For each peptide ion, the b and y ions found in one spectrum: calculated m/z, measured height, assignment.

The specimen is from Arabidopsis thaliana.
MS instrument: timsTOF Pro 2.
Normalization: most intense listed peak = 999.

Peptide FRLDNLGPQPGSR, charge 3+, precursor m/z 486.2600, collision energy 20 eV
321.172 (321) (y6++)
416.225 (660) (y4)
532.288 (787) (b4)
544.284 (684) (y5)
641.337 (581) (y6)
646.331 (999) (b5)
698.358 (170) (y7)
759.415 (327) (b6)
816.436 (176) (b7)

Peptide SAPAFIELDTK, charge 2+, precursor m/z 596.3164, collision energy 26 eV
256.129 (999) (b3)
476.271 (169) (y4)
605.314 (298) (y5)
718.398 (373) (y6)
865.467 (109) (y7)
936.504 (388) (y8)
1033.556 (114) (y9)

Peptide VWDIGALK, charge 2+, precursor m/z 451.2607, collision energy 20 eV
331.234 (531) (y3)
388.255 (317) (y4)
501.340 (239) (y5)
571.287 (536) (b5)
616.366 (999) (y6)
802.446 (411) (y7)

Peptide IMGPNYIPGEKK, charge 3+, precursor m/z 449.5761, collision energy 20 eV
279.666 (837) (y5++)
461.272 (441) (y4)
523.287 (435) (y9++)
551.798 (999) (y10++)
558.325 (636) (y5)
617.318 (614) (y11++)
671.409 (218) (y6)
676.312 (318) (b6)
834.472 (201) (y7)

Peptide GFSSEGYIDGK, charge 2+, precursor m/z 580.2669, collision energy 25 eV
205.097 (444) (b2)
319.161 (477) (y3)
508.204 (620) (b5)
595.309 (346) (y5)
652.330 (999) (y6)
781.373 (836) (y7)
868.405 (751) (y8)
955.437 (183) (y9)
956.400 (496) (b9)

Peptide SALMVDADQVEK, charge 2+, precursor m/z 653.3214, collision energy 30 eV
272.160 (652) (b3)
375.224 (248) (y3)
403.201 (354) (b4)
502.269 (304) (b5)
617.296 (149) (b6)
618.309 (720) (y5)
689.346 (509) (y6)
804.373 (999) (y7)
903.442 (496) (y8)
931.419 (496) (b9)
1034.482 (720) (y9)
1147.566 (161) (y10)

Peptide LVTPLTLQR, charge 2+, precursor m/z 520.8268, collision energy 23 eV
213.160 (223) (b2)
314.207 (165) (b3)
416.262 (242) (y3)
517.309 (265) (y4)
524.344 (55) (b5)
630.393 (161) (y5)
727.446 (999) (y6)
828.494 (295) (y7)

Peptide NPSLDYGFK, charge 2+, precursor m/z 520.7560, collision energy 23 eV
351.203 (206) (y3)
514.266 (700) (y4)
629.293 (418) (y5)
742.377 (521) (y6)
829.409 (999) (y7)
926.462 (543) (y8)

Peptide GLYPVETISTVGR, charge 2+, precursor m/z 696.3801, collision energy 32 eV
334.176 (775) (b3)
431.229 (473) (b4)
519.289 (650) (y5)
530.297 (821) (b5)
632.373 (455) (y6)
733.420 (579) (y7)
862.463 (372) (y8)
1058.584 (999) (y10)

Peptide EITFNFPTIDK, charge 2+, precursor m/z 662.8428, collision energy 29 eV
262.140 (448) (y2)
344.182 (541) (b3)
573.324 (999) (y5)
720.393 (472) (y6)
752.361 (167) (b6)
834.436 (669) (y7)
981.504 (354) (y8)
1082.552 (517) (y9)
1195.636 (394) (y10)

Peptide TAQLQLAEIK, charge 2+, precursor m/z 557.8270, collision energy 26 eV
260.197 (999) (y2)
389.239 (792) (y3)
460.277 (496) (y4)
573.361 (722) (y5)
655.377 (936) (b6)
701.419 (785) (y6)
814.503 (716) (y7)
855.457 (377) (b8)
942.562 (496) (y8)
1013.599 (289) (y9)

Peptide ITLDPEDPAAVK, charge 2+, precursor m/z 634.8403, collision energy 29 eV
443.250 (668) (b4)
485.308 (661) (y5)
729.378 (413) (y7)
826.430 (999) (y8)
941.457 (481) (y9)
1054.542 (278) (y10)
1155.589 (240) (y11)

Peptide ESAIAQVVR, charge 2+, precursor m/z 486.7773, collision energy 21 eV
373.256 (248) (y3)
501.314 (759) (y4)
572.352 (897) (y5)
685.436 (438) (y6)
756.473 (999) (y7)

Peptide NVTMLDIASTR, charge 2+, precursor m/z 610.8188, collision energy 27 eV
315.166 (719) (b3)
363.199 (393) (y3)
434.236 (326) (y4)
559.291 (376) (b5)
662.347 (696) (y6)
674.318 (320) (b6)
775.431 (517) (y7)
906.471 (387) (y8)
1007.519 (999) (y9)